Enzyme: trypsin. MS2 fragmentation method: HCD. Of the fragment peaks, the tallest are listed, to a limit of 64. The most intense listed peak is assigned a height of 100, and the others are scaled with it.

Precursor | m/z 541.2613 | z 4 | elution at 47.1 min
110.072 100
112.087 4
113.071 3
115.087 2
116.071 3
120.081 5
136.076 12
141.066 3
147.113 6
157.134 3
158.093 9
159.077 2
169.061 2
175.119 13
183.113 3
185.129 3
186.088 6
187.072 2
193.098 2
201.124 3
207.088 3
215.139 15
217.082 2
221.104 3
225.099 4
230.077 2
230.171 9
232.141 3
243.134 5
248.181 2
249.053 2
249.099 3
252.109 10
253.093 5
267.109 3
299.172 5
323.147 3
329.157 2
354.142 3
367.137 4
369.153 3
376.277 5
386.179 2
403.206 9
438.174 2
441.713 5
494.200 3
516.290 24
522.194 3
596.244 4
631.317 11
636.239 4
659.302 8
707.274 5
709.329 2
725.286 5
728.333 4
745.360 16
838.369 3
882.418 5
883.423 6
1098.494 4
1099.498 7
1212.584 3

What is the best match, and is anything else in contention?
  IEGTDHNAIISEHNDLGNGR (0.99)

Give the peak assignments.
110.072,Imm-H
112.087,Imm-R-NH3
141.066,int GT-H2O
157.134,int AI-CO
158.093,y1-NH3
159.077,int GT
169.061,int EG-H2O
175.119,y1
183.113,int IS-H2O
185.129,int AI
186.088,int NA
187.072,int EG
201.124,int IS
215.139,a2
217.082,int TD
225.099,int DH-CO
230.077,int ND
232.141,y2
243.134,b2
249.099,int EH-H2O
252.109,int HN
253.093,int DH
267.109,int EH
299.172,int NAI
323.147,int HNA
329.157,y3-NH3
354.142,int TDH
367.137,int DHN
386.179,y4-NH3
403.206,y4
438.174,int DHNA
441.713,y8(2+)
516.290,y5
631.317,y6
728.333,y7-NH3
745.360,y7
838.369,b8
882.418,y8
883.423,y8 iso1
1098.494,y10

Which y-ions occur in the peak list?
y1, y2, y4, y5, y6, y7, y8 and y10.